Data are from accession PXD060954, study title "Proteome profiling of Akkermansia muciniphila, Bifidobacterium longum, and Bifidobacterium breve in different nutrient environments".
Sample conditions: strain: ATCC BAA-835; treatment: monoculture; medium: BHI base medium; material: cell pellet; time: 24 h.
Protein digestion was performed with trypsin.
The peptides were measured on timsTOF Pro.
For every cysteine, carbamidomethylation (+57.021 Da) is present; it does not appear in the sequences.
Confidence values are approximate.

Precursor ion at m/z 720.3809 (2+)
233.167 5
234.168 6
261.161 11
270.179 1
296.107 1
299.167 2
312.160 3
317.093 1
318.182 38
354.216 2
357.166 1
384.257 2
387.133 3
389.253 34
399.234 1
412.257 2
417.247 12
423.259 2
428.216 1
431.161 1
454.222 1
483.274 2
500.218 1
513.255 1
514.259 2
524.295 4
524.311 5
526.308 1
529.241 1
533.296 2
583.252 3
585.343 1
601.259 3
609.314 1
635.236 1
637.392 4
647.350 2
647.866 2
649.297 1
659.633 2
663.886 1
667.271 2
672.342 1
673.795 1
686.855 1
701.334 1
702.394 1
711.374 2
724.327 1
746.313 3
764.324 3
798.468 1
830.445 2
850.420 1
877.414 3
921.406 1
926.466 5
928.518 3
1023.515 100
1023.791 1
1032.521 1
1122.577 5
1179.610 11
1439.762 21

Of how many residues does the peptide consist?
12 residues in total.

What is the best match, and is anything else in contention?
FLGVPCELTYIK (confident, 99%)

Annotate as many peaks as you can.
423.259,y3+
524.311,y4+
637.392,y5+
926.466,y7+
1023.515,y8+
1122.577,y9+
1179.610,y10+
261.161,b2+
318.182,b3+
417.247,b4+
399.234,b4-H2O+
233.167,a2+
389.253,a4+
711.374,precursor-H2O++
1439.762,precursor+
387.133,int PCE
500.218,int PCEL
764.324,int PCELTY

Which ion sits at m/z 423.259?
The ion y3+ gives the peak at m/z 423.259; it corresponds to the last 3 residues (YIK), charge 1+.

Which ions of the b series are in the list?
b2, b3 and b4.